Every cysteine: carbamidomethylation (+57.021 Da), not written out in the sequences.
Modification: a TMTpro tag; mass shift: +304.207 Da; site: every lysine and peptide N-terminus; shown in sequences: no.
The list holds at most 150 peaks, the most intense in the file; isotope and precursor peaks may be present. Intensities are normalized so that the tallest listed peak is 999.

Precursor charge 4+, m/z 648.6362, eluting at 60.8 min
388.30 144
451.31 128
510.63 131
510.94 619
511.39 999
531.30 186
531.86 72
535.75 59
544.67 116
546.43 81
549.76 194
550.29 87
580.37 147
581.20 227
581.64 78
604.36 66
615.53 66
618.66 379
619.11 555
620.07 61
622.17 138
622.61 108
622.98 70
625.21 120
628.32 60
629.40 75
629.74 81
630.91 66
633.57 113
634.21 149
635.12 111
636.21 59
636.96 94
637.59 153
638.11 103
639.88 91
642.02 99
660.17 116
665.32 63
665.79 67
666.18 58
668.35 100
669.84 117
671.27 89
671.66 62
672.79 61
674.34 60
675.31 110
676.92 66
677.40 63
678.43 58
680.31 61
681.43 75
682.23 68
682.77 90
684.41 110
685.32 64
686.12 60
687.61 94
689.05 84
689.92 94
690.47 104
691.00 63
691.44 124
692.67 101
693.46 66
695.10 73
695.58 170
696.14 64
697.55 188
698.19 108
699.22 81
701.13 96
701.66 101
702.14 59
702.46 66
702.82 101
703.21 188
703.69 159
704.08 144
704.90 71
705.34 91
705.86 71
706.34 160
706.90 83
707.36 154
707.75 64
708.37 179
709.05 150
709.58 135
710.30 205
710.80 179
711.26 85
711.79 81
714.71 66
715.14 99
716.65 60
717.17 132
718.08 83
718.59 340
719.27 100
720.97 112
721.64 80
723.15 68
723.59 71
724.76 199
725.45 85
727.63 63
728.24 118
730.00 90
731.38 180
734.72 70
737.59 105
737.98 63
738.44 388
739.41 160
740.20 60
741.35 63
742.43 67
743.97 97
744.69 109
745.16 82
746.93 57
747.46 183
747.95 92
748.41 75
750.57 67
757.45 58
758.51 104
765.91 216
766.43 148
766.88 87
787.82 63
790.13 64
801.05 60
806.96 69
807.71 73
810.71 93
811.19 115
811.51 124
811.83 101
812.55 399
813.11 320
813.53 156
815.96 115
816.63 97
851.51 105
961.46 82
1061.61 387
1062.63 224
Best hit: IGACPSAHKPLLGTEK, probability 99%
PTMs: only the fixed ones | Share of listed intensity explained: 22% | Bond coverage: 9 of 15 | Residues the ladder does not order: I1-A3, P5-A7, P10-L12
Annotated peaks:
  451.31 y(1)
  511.39 b(9)(3+)
  546.43 b(3)
  549.76 b(8)(2+)
  580.37 y(2)
  619.11 b(12)(3+)
  681.43 y(3)
  706.34 b(4)
  738.44 y(4)
  739.41 y(4) isotope
  747.46 y(8)(2+)
  765.91 b(9)(2+)
  815.96 y(9)(2+)
  851.51 y(5) or y(10)(2+)
  961.46 b(7)
  1061.61 y(7)
  1062.63 y(7) isotope

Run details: The sample was sourced from Macaca mulatta. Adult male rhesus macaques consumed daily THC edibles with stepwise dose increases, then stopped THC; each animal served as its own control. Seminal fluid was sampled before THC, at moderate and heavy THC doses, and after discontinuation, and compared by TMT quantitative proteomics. Sample details: run type: fraction series; material: seminal fluid; mixed conditions: pre-THC, moderate THC, heavy THC and post-discontinuation samples plus pooled reference. For digestion, trypsin was used. Instrument: Orbitrap Fusion. Fragments were measured at unit resolution, so match them within 0.5 m/z.